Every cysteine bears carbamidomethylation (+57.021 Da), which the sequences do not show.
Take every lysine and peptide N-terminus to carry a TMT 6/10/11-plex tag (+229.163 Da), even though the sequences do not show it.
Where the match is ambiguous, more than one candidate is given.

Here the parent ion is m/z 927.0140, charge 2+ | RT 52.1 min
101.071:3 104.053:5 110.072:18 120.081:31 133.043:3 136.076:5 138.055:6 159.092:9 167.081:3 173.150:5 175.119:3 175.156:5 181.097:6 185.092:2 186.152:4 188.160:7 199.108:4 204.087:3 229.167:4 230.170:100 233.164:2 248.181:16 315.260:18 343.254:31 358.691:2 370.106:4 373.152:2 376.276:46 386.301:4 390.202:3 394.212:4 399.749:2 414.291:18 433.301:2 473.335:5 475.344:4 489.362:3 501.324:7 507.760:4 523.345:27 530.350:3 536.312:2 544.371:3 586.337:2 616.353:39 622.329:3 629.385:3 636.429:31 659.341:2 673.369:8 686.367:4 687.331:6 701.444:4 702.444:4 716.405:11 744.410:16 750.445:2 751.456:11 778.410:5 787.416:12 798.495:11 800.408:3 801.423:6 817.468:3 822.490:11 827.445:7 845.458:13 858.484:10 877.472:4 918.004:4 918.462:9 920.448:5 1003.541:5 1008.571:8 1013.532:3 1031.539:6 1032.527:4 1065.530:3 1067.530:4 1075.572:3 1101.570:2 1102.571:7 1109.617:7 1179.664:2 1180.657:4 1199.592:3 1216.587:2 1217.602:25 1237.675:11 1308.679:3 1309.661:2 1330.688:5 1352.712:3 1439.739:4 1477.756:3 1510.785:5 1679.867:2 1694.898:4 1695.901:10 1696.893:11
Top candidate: LASDGATWADIFK (confidence 99%)
Calculated mass: 1852.0136 Da | Explained intensity: 64% | Bonds covered: 12 of 12 | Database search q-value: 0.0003 | Source protein: Putative phospholipase B-like 2 (PLBD2, Q8NHP8) | Residues: 355-367 | Organism: Homo sapiens
Annotation:
ion	m/z
F immonium	120.081
W immonium	159.092
tag ion	230.170
a(1)	315.260
b(1)	343.254
internal WAD	373.152
y(1)	376.276
a(2)	386.301
b(2)	414.291
b(3)	501.324
y(2)	523.345
b(4)	616.353
y(3)	636.429
b(5)	673.369
b(6)	744.410
y(4)	751.456
a(7)	817.468
y(5)	822.490
b(7)-H2O	827.445
b(7)	845.458
parent-H2O++	918.004
a(8)	1003.541
y(6)	1008.571
b(8)-H2O	1013.532
b(8)	1031.539
b(9)	1102.571
y(7)	1109.617
y(8)	1180.657
b(10)-H2O	1199.592
b(10)	1217.602
y(9)	1237.675
b(11)	1330.688
y(10)	1352.712
y(11)	1439.739
b(12)	1477.756
y(12)	1510.785

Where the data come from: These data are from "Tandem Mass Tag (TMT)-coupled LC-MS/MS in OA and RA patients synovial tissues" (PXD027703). Sample origin: Homo sapiens. Sample details: run type: fraction series; material: synovial tissue; mixed groups: rheumatoid arthritis pools and osteoarthritis pools; extract: high pH reversed-phase peptide fraction. Digestion: trypsin. The instrument was Q Exactive, and the fragmentation method was HCD.